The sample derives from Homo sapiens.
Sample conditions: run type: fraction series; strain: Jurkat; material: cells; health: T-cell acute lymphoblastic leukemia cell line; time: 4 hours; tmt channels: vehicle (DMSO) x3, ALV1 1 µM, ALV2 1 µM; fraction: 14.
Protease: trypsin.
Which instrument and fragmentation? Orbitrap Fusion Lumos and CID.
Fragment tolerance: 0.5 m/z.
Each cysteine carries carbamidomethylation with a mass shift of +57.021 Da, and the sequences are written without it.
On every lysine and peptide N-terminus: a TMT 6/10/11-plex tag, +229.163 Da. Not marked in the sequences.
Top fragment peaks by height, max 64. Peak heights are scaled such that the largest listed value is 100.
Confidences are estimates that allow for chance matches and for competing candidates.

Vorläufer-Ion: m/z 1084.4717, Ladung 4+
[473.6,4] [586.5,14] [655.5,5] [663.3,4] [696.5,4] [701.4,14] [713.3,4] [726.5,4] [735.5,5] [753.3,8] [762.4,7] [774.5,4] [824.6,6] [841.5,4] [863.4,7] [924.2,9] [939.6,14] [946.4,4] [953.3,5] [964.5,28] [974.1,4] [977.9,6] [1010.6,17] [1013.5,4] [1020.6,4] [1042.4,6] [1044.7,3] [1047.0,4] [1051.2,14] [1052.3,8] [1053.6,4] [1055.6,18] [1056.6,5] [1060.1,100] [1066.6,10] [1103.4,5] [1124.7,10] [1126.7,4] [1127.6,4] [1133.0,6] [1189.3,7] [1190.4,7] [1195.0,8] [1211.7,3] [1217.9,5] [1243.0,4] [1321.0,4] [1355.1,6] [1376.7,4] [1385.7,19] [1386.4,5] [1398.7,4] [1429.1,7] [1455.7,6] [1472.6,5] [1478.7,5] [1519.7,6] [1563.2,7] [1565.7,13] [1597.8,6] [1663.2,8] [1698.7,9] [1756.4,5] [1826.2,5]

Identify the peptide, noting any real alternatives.
CGSEVTTPENSSSPGMMDMHDDNSNQSSIADAS(+79.97)PIK
Confidence in the match: secure, 98%

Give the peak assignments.
1060.1 -> prec-98(4+), 964.5 -> b7, 1385.7 -> y23(2+), 1010.6 -> y7, 586.5 -> y3, 939.6 -> y6, 1565.7 -> b13, 1124.7 -> y29(3+), 924.2 -> y23(3+), 1698.7 -> b30(2+), 1663.2 -> b29(2+), 753.3 -> y4, 1563.2 -> b27(2+), 863.4 -> b6, 1429.1 -> y24(2+), 1190.4 -> b9, 762.4 -> b5, 1597.8 -> b28-18(2+), 1519.7 -> b26(2+), 1355.1 -> b23(2+), 1455.7 -> b25(2+), 824.6 -> y5, 735.5 -> y4-18, 1826.2 -> b33-98(2+), 1472.6 -> y25(2+), 1756.4 -> b31(2+), 1478.7 -> b12, 655.5 -> y4-98, 1243.0 -> y20(2+), 841.5 -> y6-98, 1398.7 -> b24(2+), 1376.7 -> y23-18(2+), 663.3 -> b4, 726.5 -> y5-98

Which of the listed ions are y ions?
y3, y4, y5, y6, y7, y20, y23, y24, y25 and y29.